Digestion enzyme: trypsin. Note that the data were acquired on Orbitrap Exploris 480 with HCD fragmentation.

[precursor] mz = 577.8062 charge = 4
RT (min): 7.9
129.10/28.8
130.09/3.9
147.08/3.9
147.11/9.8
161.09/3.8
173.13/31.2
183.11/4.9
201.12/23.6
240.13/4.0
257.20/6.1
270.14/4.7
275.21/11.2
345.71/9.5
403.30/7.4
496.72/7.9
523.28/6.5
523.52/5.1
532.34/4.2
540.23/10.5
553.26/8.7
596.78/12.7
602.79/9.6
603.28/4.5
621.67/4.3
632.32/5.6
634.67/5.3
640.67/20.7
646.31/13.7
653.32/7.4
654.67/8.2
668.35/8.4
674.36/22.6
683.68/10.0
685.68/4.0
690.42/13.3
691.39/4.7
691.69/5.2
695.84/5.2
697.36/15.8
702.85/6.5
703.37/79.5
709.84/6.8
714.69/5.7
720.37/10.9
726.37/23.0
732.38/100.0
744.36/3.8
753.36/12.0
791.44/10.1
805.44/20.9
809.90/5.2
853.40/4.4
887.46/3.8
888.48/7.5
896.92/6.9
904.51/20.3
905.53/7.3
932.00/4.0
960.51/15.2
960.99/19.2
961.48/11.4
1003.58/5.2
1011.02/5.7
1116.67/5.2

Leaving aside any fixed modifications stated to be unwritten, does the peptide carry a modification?
None to report.

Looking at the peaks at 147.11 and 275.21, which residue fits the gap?
The residue matching the gap of 128.10 is lysine (K), residue mass 128.09.

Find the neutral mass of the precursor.
2307.196 Da, obtained as 4 × (m/z − 1.00728).

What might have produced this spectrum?
1. ISSTGSGHHRGDLVVDSAEKKK | 99%

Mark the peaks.
y1-H2O 129.10
y1-NH3 130.09
y1 147.11
a2 173.13
b2-H2O 183.11
b2 201.12
y2-H2O 257.20
b3-H2O 270.14
y2 275.21
y6 2+ 345.71
y3 403.30
y4 532.34
b12 2+ 596.78
y17 3+ 621.67
y18 3+ 640.67
b13 2+ 653.32
y19 3+ 674.36
y6 690.42
b14 2+ 702.85
y20 3+ 703.37
y21 3+ 732.38
y14 2+ 791.44
y7 805.44
b16 2+ 809.90
y16 2+ 888.48
y8 904.51
y17 2+ 932.00
y18 2+ 960.51
y9 1003.58
y19 2+ 1011.02
y10 1116.67

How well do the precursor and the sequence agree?
The calculated value is m/z 577.8056, and the resulting error is +1.1 ppm.

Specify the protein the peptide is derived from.
DNA-directed RNA polymerase subunit beta (rpoB, B2UQY2), residues 881 to 902.